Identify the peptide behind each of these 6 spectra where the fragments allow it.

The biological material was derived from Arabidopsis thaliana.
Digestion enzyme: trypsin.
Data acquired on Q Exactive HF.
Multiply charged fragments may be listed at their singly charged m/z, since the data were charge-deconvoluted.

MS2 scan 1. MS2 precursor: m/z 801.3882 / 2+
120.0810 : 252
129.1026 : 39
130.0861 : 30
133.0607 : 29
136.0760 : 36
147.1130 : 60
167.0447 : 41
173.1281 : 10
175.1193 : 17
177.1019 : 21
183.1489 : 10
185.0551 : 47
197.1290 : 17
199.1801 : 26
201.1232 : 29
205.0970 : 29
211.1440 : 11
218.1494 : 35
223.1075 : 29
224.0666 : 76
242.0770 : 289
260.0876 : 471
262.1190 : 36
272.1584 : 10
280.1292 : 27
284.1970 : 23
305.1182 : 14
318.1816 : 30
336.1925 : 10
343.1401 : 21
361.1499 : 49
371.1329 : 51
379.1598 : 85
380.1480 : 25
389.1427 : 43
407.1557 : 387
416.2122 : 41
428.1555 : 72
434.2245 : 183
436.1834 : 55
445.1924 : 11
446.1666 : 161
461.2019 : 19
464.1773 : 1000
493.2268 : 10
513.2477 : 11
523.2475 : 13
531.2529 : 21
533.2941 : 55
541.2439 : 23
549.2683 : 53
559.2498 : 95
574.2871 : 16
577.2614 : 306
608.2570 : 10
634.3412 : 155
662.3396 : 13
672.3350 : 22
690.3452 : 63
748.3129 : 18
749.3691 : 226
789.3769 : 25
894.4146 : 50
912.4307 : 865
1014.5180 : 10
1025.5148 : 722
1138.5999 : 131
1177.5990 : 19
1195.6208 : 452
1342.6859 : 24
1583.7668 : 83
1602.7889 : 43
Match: (fo)-SSGFGLIYDTVESAK
Chance of being right: 0.80
Assignments: 120.0810: Imm-F; 129.1026: y1-H2O; 130.0861: y1-NH3; 136.0760: Imm-Y; 147.1130: y1; 177.1019: int(GF-CO); 185.0551: b2-H2O; 201.1232: y2-NH3; 205.0970: int(GF); 218.1494: y2; 242.0770: b3-H2O; 260.0876: b3; 262.1190: int(GFG); 284.1970: int(GLI); 318.1816: int(FGL); 379.1598: a4; 380.1480: int(YDT); 389.1427: b4-H2O; 407.1557: b4; 416.2122: y4-H2O; 434.2245: y4; 436.1834: a5; 445.1924: int(DTVE); 446.1666: b5-H2O; 464.1773: b5; 493.2268: int(IYDT); 533.2941: y5; 549.2683: a6; 559.2498: b6-H2O; 577.2614: b6; 634.3412: y6; 672.3350: b7-H2O; 690.3452: b7; 749.3691: y7; 894.4146: y8-H2O; 912.4307: y8; 1025.5148: y9; 1138.5999: y10; 1177.5990: y11-H2O; 1195.6208: y11; 1342.6859: y12

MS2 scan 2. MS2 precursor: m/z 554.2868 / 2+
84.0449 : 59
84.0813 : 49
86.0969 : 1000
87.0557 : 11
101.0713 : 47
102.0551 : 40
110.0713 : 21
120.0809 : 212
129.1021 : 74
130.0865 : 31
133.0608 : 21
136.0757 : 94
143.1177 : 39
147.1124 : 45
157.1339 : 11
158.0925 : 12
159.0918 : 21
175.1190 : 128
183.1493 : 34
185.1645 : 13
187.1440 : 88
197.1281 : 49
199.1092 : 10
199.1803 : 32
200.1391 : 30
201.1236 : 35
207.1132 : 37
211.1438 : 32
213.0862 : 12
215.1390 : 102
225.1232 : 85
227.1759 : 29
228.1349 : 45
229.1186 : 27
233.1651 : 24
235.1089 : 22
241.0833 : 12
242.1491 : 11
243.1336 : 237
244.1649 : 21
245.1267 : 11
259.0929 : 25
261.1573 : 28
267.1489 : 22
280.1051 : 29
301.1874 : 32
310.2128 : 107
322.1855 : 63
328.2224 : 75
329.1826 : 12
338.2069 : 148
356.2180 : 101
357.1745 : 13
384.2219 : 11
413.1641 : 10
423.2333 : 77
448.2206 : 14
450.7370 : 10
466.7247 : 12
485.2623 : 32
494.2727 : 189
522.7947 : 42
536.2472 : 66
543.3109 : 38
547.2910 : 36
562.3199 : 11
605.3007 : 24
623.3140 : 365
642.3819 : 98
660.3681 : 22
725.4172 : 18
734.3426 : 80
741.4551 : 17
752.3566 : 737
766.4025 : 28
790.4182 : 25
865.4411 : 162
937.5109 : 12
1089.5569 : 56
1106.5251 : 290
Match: (fo)-LTIEEATFR
Chance of being right: 0.75
Other contenders: LT(fo)IEEATFR - 0.15
Positional isomers that this scan does not fully resolve.
Assignments under the best match: 84.0449: Imm-E-H2O; 86.0969: Imm-L/I; 102.0551: Imm-E; 120.0809: Imm-F; 158.0925: y1-NH3; 175.1190: y1; 215.1390: a2; 225.1232: b2-H2O; 241.0833: int(EE-H2O); 243.1336: b2; 259.0929: int(EE); 322.1855: y2; 328.2224: a3; 338.2069: b3-H2O; 356.2180: b3; 423.2333: y3; 485.2623: b4; 494.2727: y4; 605.3007: y5-H2O; 623.3140: y5; 734.3426: y6-H2O; 752.3566: y6; 865.4411: y7

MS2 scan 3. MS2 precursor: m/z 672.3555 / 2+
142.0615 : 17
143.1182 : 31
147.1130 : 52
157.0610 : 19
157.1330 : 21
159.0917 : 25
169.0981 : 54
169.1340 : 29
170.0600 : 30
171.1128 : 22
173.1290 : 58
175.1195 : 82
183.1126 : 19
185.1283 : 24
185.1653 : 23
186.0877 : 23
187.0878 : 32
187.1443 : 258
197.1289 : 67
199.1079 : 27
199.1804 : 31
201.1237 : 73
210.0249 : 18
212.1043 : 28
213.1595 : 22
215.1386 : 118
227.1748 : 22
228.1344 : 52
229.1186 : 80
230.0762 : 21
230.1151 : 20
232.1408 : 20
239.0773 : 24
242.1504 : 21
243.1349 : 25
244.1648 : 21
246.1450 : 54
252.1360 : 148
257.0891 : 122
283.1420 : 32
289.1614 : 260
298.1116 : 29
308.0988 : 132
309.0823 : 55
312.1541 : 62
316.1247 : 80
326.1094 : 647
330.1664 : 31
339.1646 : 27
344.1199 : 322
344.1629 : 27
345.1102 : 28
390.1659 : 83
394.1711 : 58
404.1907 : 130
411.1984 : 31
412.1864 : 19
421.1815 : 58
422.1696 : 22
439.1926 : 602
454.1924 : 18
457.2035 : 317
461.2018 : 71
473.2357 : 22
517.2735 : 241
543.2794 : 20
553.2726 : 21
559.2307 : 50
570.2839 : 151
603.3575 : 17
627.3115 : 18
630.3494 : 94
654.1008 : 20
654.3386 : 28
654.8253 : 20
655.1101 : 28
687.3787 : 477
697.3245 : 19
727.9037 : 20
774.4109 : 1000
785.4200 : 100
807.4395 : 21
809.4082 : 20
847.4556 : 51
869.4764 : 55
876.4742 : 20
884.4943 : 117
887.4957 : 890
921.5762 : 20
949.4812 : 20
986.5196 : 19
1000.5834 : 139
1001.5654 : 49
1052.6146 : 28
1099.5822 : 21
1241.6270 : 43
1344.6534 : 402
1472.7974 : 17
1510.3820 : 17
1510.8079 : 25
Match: (fo)-NNSLLSGIIDGGR
Chance of being right: 0.90
Formula: C55H94N18O21
Matched intensity: 65%
Bond coverage: 11 of 12
Residues whose order the peaks leave open: N1-N2
Assignments: 143.1182: int(GI-CO); 171.1128: int(GI); 173.1290: int(SL-CO); 175.1195: y1; 183.1126: int(SL-H2O); 199.1804: int(LL-CO); 201.1237: int(SL); 227.1748: int(LL); 229.1186: int(ID); 230.0762: int(DGG); 232.1408: y2; 239.0773: b2-H2O; 257.0891: b2; 289.1614: y3; 316.1247: a3; 326.1094: b3-H2O; 344.1199: b3; 404.1907: y4; 439.1926: b4-H2O; 457.2035: b4; 517.2735: y5; 570.2839: b5; 630.3494: y6; 687.3787: y7; 697.3245: b7-NH3; 774.4109: y8; 809.4082: b8-H2O; 869.4764: y9-H2O; 887.4957: y9; 1000.5834: y10

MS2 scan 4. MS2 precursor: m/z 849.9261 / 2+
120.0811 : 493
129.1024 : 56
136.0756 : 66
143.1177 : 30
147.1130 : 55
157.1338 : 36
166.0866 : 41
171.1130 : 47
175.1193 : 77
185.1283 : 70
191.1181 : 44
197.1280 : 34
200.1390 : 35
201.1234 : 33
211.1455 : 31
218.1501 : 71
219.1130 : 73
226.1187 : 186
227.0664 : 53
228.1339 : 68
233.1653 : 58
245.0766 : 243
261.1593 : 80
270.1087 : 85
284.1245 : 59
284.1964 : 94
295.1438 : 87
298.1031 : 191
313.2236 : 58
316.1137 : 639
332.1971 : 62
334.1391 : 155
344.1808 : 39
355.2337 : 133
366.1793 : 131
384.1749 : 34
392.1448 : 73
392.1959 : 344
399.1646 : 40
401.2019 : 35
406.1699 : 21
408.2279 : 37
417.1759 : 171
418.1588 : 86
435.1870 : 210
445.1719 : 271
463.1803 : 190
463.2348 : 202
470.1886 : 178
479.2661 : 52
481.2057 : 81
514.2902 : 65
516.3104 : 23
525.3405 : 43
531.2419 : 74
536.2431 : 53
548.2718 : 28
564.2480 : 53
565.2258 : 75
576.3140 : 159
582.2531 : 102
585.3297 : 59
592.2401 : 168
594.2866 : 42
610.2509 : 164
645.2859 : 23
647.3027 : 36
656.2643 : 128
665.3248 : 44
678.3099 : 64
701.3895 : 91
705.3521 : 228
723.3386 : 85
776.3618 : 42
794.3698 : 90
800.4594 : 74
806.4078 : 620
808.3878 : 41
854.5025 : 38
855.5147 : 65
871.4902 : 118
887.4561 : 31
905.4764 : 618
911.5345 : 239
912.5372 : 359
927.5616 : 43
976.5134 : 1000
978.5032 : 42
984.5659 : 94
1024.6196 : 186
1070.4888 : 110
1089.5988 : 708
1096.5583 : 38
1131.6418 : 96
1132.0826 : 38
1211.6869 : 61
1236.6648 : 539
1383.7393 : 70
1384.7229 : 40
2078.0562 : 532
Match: EDAFFLAVTELAC(pam)AK
Chance of being right: 0.90
Formula: C77H119N17O24S
Matched intensity: 64%
Bond coverage: 12 of 14
Residues whose order the peaks leave open: E1-D2, T9-E10
Assignments: 120.0811: Imm-F; 129.1024: y1-H2O; 143.1177: int(AV-CO); 147.1130: y1; 157.1338: int(LA-CO); 171.1130: int(AV); 185.1283: int(LA); 191.1181: int(AF-CO); 200.1390: y2-H2O; 201.1234: y2-NH3; 218.1501: y2; 219.1130: int(AF); 227.0664: b2-H2O; 233.1653: int(FL-CO); 245.0766: b2; 261.1593: int(FL); 284.1964: int(LAV); 295.1438: int(FF); 298.1031: b3-H2O; 316.1137: b3; 332.1971: int(FLA); 334.1391: int(DAF); 344.1808: int(TEL); 366.1793: int(AFF); 392.1959: y3; 401.2019: int(AVTE); 408.2279: int(FFL); 435.1870: a4; 445.1719: b4-H2O; 463.1803: b4; 463.2348: y4; 479.2661: int(AFFL); 481.2057: int(DAFF); 576.3140: y5; 582.2531: a5; 592.2401: b5-H2O; 610.2509: b5; 723.3386: b6; 776.3618: b7-H2O; 794.3698: b7; 806.4078: y7; 905.4764: y8; 976.5134: y9; 1089.5988: y10; 1236.6648: y11; 1383.7393: y12

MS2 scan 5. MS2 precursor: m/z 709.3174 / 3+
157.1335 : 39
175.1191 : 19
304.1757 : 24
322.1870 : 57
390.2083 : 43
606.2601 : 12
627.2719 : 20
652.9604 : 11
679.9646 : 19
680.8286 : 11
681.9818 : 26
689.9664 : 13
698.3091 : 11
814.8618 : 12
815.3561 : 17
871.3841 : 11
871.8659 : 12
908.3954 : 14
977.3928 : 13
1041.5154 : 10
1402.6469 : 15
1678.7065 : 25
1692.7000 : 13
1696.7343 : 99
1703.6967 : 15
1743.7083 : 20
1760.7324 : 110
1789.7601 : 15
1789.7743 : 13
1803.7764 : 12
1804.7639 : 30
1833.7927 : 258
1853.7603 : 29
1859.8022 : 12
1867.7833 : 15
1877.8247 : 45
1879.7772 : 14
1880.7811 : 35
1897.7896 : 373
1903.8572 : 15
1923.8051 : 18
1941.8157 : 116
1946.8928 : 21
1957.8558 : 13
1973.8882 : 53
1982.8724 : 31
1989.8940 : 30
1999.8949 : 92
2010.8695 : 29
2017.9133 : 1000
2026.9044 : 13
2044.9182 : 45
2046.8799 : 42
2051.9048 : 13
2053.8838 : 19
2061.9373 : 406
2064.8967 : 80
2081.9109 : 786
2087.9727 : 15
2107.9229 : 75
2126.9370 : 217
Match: unknown

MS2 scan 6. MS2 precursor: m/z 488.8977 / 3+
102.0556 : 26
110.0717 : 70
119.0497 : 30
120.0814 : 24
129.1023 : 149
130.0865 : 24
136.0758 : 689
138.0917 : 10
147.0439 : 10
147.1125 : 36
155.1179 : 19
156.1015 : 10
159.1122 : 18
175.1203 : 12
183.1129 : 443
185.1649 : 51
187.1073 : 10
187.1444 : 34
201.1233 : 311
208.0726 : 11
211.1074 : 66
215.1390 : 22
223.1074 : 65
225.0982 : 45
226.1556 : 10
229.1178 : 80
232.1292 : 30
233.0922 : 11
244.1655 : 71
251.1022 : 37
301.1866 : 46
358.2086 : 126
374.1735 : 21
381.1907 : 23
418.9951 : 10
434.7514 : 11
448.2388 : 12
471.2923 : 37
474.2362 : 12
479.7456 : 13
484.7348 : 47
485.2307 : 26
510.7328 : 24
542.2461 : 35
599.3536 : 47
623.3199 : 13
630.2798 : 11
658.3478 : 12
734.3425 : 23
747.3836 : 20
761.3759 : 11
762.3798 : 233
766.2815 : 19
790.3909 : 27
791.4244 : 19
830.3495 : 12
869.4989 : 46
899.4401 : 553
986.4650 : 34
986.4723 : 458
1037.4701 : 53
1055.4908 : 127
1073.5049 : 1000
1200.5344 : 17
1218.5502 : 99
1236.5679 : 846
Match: EVYSSHM(diox)QLGGPK
Chance of being right: 0.90
Formula: C62H97N17O22S
Matched intensity: 82%
Bond coverage: 11 of 12
Residues whose order the peaks leave open: E1-V2
Assignments: 102.0556: a1; 110.0717: Imm-H; 129.1023: y1-H2O; 130.0865: y1-NH3; 136.0758: Imm-Y; 147.1125: y1; 201.1233: a2; 211.1074: b2-H2O; 223.1074: int(YS-CO); 225.0982: int(SH); 226.1556: y2-H2O; 229.1178: b2; 233.0922: int(YS-H2O); 244.1655: y2; 251.1022: int(YS); 301.1866: y3; 358.2086: y4; 374.1735: b3-H2O; 471.2923: y5; 484.7348: y9-H2O²⁺; 485.2307: y9-NH3²⁺; 599.3536: y6; 762.3798: y7; 899.4401: y8; 986.4723: y9; 1055.4908: y10-H2O; 1073.5049: y10; 1218.5502: y11-H2O; 1236.5679: y11